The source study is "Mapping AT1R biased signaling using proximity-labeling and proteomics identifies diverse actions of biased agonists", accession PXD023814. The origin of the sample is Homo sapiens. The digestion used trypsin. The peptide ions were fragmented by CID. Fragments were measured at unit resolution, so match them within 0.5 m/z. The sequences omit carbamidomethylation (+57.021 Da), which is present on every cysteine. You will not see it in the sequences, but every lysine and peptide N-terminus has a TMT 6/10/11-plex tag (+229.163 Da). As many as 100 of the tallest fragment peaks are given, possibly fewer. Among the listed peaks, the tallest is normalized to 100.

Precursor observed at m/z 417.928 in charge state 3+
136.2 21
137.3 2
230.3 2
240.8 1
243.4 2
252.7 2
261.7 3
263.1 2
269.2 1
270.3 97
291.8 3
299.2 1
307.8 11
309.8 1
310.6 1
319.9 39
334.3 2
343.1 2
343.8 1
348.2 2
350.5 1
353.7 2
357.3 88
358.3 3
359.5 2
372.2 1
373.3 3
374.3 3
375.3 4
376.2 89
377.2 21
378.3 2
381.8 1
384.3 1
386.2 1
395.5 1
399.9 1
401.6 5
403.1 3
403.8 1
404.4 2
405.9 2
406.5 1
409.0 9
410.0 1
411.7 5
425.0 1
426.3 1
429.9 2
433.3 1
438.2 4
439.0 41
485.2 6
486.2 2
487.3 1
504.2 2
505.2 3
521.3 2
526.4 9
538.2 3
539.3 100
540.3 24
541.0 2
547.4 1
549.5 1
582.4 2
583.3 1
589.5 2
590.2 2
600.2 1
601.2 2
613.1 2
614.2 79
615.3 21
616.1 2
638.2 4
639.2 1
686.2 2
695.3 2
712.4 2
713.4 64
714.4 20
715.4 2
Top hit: LAAEVYK
Certainty: more likely than not
Precursor neutral mass: 1250.762 Da
Fragment ions: Y immonium = 136.2, y2^2 = 270.3, b4^2 = 307.8, y3^2 = 319.9, b1 = 343.1, b5^2 = 357.3, y1 = 376.2, y1 13C = 377.2, b6^2 = 439.0, b3 = 485.2, b3 13C = 486.2, y2-H2O = 521.3, y2 = 539.3, y2 13C = 540.3, b4 = 614.2, b4 13C = 615.3, y3 = 638.2, y3 13C = 639.2, b5 = 713.4, b5 13C = 714.4